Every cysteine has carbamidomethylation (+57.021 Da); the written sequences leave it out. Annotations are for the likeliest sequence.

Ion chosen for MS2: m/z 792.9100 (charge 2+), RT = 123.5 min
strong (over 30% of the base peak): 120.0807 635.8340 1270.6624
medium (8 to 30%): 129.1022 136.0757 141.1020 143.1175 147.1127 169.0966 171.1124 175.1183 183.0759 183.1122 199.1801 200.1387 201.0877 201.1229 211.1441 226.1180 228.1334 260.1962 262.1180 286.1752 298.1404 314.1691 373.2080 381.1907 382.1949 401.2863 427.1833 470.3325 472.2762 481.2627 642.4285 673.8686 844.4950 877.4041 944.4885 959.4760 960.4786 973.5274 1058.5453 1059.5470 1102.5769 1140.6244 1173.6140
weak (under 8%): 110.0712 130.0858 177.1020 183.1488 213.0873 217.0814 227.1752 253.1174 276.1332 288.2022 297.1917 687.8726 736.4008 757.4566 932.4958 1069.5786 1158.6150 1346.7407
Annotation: {"y(1)": 175.1183, "y(2)": 288.2022, "y(3)": 401.2863, "y(5)": 642.4285, "y(6)": 757.4566, "y(7)": 844.4950, "y(8)": 973.5274, "y(9)": 1102.5769, "y(10)": 1173.6140, "y(11)": 1270.6624, "y(11)²⁺": 635.8340, "internal PAE": 298.1404, "internal PAEE": 427.1833}
Shortlist:
#1 [+43.0058]-SAIPAEESDQLLIR (prob. 90%)
Modified residues: carbamylation on the N-terminus; Formula: C67H113N19O25; Theoretical neutral mass: 1583.8155 Da; Error: -6.3 ppm; Intensity explained: 32%; Protein: Cleavage and polyadenylation specificity factor subunit 3 (CPSF3, Q9UKF6); Measured neutral mass: 1583.805 Da; Order taken from the database: S1-I3, Q10-L11

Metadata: organism=Homo sapiens. Conditions of this sample: material: cultured cells; medium: RPMI 1640 with 10% fetal calf serum. Protease used: trypsin. These are HCD spectra.